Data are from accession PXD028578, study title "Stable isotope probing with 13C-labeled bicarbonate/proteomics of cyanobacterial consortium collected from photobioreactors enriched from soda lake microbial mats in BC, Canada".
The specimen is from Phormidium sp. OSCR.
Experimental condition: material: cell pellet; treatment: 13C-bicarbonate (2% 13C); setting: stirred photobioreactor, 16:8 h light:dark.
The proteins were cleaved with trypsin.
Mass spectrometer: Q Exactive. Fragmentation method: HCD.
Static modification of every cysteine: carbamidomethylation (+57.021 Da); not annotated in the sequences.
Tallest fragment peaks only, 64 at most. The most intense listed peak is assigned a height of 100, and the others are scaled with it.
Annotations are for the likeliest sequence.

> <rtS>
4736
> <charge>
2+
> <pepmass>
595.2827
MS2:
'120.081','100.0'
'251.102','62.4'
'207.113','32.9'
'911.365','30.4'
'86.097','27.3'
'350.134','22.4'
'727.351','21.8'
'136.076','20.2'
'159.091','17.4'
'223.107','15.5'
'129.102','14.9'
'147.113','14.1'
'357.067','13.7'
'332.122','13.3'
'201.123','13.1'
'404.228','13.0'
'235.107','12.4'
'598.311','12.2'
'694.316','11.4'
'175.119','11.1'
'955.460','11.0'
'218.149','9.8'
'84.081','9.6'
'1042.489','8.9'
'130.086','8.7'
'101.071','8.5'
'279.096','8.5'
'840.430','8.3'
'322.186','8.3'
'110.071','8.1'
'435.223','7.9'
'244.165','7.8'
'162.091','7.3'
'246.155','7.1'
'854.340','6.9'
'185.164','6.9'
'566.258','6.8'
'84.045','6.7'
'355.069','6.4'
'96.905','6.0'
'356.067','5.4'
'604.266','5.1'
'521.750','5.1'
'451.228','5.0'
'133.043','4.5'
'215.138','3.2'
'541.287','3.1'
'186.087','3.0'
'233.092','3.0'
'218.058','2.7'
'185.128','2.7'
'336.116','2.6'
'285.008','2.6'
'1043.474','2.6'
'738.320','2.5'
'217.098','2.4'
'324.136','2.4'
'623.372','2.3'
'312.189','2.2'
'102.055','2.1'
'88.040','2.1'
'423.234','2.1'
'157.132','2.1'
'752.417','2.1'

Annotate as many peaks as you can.
Imm-E-H2O = 84.045, Imm-K-NH3 = 84.081, Imm-L/I = 86.097, Imm-D = 88.040, Imm-E = 102.055, Imm-H = 110.071, Imm-F = 120.081, y1-H2O = 129.102, y1-NH3 = 130.086, y1 = 147.113, Imm-W = 159.091, y2-NH3 = 201.123, a2 = 207.113, b2-H2O = 217.098, y2 = 218.149, b2 = 235.107, b3-H2O = 332.122, b3 = 350.134, y3 = 404.228, y9²⁺ = 521.750, y4 = 541.287, y5 = 598.311, y6 = 727.351, y7 = 840.430, y8 = 955.460, y9 = 1042.489

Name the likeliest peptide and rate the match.
FSDIEGHWAK, confident

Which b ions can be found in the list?
b2 and b3.

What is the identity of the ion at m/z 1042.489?
Peak m/z 1042.489 -> y9: the last 9 residues (SDIEGHWAK), charge 1+.

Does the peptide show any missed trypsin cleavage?
The peptide contains none.

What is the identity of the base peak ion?
m/z 120.081 represents Imm-F, namely the immonium ion of phenylalanine.